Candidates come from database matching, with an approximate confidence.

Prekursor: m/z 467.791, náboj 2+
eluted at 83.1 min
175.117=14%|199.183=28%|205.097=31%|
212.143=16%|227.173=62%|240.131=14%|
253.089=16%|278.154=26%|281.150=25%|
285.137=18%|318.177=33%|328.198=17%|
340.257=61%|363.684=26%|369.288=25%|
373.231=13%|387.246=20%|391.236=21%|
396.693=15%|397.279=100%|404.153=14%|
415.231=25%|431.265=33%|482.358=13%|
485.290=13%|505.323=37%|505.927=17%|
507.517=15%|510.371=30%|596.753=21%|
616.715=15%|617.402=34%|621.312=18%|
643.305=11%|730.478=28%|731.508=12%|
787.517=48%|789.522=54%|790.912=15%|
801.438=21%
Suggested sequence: FGLLLLMK (confidence 99%)
Modifications: none | Calculated mass: 933.5721 Da | Backbone bonds with an ion: 6 of 7
Annotated peaks: 205.097 -> b2 | 278.154 -> y2 | 318.177 -> b3 | 340.257 -> internal-LLL | 391.236 -> y3 | 397.279 -> internal-GLLL | 431.265 -> b4 | 617.402 -> y5 | 730.478 -> y6 | 787.517 -> y7

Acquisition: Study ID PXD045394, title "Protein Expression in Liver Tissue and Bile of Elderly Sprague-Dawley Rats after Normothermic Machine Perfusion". Taxonomy: Rattus norvegicus. Recorded for this sample: strain: Sprague-Dawley; material: liver tissue. Peptides were generated by digestion with trypsin. Instrument used: impact II.